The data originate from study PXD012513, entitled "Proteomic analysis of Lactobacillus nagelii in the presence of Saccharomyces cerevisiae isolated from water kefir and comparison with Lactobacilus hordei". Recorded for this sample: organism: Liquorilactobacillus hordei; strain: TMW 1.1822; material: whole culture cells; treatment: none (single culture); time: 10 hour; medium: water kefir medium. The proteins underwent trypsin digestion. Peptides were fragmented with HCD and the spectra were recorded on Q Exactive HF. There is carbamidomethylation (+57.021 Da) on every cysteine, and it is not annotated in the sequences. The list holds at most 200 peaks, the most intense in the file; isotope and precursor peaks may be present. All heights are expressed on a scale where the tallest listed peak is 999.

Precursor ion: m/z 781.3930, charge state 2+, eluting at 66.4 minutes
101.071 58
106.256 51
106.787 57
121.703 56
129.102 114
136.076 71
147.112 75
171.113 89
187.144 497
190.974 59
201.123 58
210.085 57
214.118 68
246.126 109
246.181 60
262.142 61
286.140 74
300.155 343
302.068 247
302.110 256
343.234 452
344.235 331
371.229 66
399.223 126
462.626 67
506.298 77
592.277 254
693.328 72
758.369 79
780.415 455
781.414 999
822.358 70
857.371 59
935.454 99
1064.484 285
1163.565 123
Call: LGEVVEIETPGGSM[Oxidation]K, probability 0.98
Modified residues: oxidation on M14
Explained intensity: 31%
Neutral mass: 1560.771 Da
Order not shown by the fragments: L1-G2, P10-M14
Fragment assignments:
y1	147.112
y6	592.277
y7	693.328
y8	822.358
y9	935.454
y10	1064.484
y11	1163.565
b2	171.113
b3	300.155
b4	399.223
y1-H2O	129.102
y8-CH4SO	758.369
a4	371.229
int(GEV)	286.140